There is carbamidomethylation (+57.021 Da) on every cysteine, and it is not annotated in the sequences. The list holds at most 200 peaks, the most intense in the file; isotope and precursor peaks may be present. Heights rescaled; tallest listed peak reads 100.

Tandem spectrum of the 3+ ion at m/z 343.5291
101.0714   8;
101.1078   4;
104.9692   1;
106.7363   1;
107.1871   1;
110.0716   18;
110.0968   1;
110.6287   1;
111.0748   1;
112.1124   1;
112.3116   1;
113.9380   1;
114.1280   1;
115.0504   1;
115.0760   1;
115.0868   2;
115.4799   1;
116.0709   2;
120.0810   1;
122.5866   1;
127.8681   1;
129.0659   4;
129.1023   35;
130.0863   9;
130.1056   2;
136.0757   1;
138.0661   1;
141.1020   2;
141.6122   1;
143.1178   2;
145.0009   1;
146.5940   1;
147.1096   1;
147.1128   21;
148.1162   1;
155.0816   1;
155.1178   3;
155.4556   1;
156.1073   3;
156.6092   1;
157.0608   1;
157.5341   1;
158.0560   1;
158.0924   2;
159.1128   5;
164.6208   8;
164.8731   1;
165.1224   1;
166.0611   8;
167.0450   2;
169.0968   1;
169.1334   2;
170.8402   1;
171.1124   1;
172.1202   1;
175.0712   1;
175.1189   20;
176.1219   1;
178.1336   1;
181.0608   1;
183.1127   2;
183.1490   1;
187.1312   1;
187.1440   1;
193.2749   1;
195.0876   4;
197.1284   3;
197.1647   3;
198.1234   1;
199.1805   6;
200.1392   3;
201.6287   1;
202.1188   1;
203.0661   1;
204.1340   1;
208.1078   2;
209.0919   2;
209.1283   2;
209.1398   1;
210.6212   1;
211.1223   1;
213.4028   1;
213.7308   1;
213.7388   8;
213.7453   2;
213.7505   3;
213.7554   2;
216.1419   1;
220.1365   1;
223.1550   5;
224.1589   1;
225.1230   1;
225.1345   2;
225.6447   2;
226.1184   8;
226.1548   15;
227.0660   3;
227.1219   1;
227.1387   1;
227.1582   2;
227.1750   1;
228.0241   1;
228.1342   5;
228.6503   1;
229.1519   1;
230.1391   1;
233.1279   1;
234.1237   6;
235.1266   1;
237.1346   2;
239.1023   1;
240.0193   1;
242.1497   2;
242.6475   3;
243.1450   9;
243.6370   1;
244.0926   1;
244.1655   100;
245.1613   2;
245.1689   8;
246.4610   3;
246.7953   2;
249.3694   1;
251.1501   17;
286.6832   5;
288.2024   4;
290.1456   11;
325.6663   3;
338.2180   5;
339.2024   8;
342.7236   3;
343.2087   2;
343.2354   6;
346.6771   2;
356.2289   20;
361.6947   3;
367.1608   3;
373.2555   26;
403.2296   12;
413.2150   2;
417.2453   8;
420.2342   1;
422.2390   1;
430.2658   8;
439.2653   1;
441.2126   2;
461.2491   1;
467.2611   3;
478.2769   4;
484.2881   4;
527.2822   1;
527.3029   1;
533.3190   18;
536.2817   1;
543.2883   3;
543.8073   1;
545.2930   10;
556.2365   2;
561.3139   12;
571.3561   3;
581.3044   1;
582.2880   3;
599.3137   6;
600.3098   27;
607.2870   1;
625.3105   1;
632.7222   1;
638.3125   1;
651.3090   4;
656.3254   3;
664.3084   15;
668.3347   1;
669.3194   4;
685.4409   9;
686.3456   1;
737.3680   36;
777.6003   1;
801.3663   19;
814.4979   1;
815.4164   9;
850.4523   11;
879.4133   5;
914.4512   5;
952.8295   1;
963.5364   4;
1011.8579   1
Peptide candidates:
#1 KNIQDSVPK, firm, 99%
Mass error: -0.7 ppm
Share of listed intensity explained: 37%
Bonds covered: 7 of 8
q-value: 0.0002
Organism: Homo sapiens
Neutral mass: 1027.565 Da
Residues the ladder does not order: K1-N2
Assigned peaks: 101.07 (immonium Q) | 101.11 (a1) | 122.59 (y2 2+) | 129.10 (y1-H2O) | 130.09 (y1-NH3) | 130.11 (y1-H2O isotope) | 147.11 (y1) | 148.12 (y1 isotope) | 172.12 (y3 2+) | 225.12 (y6 3+) | 225.13 (b2-H2O) | 226.12 (b2-NH3) | 226.15 (y2-H2O) | 227.12 (b2-NH3 isotope) | 227.14 (y2-NH3) | 242.65 (b4 2+) | 243.15 (b2) | 244.17 (y2) | 245.17 (y2 isotope) | 338.22 (b3-H2O) | 339.20 (b3-NH3) | 356.23 (b3) | 430.27 (y4) | 467.26 (b4-NH3) | 484.29 (b4) | 527.28 (y5-H2O) | 545.29 (y5) | 581.30 (b5-H2O) | 582.29 (b5-NH3) | 599.31 (b5) | 656.33 (y6-NH3) | 668.33 (b6-H2O) | 669.32 (b6-NH3) | 686.35 (b6)

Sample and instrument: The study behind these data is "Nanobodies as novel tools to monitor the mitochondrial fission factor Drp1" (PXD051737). The sample was obtained from Homo sapiens. Conditions of this sample: strain: U2OS; material: cell lysate pull-down (bound fraction); extract: nanotrap immunoprecipitation. The peptides come from proteins digested with trypsin. Source instrument: Q Exactive HF. The peak lists were processed by MaxQuant, which moves fragments of known charge to their 1+ m/z.